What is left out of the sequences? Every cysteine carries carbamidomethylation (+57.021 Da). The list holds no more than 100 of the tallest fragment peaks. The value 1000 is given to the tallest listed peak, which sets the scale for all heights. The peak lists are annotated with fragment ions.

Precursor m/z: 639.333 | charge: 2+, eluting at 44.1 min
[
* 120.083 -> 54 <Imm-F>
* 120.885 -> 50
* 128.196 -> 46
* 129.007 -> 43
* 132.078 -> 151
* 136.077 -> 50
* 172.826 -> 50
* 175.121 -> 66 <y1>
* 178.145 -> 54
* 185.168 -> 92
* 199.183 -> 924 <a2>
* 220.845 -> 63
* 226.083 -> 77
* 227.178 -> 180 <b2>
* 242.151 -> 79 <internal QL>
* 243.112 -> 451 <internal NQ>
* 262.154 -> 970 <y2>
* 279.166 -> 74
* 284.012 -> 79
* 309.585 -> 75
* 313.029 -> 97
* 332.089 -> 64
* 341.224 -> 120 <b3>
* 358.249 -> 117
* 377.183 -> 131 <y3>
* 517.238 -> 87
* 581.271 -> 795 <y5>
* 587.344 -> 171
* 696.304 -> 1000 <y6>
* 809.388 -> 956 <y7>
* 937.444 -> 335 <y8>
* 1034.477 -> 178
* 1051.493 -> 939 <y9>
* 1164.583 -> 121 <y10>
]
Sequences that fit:
- LLNQLDGFDSR (almost certain, 99%)
PTMs: none | Chemical formula: C55H88N16O19 | Monoisotopic mass: 1276.6412 Da | Intensity explained: 81% | Bond coverage: 9 of 10 | Protein match: 26S proteasome regulatory subunit 4 (PSMC1, P62191) | Residues: 312-322 | Measured neutral mass: 1276.651 Da | Stretches of unproven order: G7-F8

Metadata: In terms of species, the sample is from Homo sapiens. The fragments were produced by HCD.